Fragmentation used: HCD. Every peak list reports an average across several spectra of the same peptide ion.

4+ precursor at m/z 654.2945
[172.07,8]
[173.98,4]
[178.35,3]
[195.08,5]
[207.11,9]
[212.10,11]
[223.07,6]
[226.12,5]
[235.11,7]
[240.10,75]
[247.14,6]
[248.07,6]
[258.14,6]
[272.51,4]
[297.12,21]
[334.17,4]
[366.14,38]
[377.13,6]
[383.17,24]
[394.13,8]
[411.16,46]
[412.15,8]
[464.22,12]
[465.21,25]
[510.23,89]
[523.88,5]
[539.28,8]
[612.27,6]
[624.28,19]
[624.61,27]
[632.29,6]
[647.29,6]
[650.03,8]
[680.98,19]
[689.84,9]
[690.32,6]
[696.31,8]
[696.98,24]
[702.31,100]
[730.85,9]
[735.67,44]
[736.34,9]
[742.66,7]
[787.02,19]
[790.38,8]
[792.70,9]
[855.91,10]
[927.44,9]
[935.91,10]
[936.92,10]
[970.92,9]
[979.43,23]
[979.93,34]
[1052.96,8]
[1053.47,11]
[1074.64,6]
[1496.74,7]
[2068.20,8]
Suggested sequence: Q[-17.0265]QGNVFSC[+57.0215]SVM[+15.9949]HEALHNHYTQK
Estimated confidence: likely
Other possibilities: Q[-17.0265]QGNVFSC[+57.0215]SVMH[+15.9949]EALHNHYTQK - unlikely
Too few site-determining ions to place the modification firmly.
Explained peaks (top candidate): 172.07: int(GN), 207.11: int(FS-CO), 212.10: a2, 223.07: b2-NH3, 226.12: y5(3+), 235.11: int(FS), 240.10: b2, 247.14: int(VF), 248.07: int(SC[+57.0215]), 258.14: y2-NH3, 297.12: b3, 334.17: int(VFS), 383.17: a4, 394.13: b4-NH3, 411.16: b4, 464.22: y7(2+), 510.23: b5, 539.28: y4, 624.28: y15(3+), 624.61: y15(3+) 13C, 650.03: parent-NH3(4+), 702.31: y17(3+), 790.38: y6, 855.91: y14(2+), 927.44: y7, 935.91: y15(2+), 970.92: y16-NH3(2+), 979.43: y16(2+), 979.93: y16(2+) 13C, 1052.96: y17(2+), 1053.47: y17(2+) 13C